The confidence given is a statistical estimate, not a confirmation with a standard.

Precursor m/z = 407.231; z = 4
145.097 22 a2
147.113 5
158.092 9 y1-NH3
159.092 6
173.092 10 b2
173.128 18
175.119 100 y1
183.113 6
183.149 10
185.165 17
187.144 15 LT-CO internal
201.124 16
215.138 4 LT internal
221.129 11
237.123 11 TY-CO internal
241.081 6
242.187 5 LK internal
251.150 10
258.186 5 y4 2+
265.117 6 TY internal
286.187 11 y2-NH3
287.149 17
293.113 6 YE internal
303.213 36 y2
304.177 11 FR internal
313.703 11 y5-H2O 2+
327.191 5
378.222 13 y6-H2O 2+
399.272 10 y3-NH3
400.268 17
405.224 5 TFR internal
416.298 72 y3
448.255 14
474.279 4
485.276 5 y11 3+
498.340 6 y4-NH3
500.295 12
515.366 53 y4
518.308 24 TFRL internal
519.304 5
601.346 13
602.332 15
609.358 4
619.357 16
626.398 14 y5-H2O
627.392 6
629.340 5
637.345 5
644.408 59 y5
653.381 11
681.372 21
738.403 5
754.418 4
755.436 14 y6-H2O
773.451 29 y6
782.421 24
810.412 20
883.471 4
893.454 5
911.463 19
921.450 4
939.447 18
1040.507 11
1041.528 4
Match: ATFRLTYEEVLKR
Confidence: 0.99
Mods: none | Elemental formula: C74H120N20O21 | Monoisotopic mass: 1624.8937 Da | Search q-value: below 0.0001 | Measured neutral mass: 1624.895 Da

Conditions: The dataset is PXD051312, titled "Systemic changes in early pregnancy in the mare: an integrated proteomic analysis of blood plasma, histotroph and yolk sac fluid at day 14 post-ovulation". Species: Equus caballus. For digestion, trypsin was used. The method of fragmentation was HCD.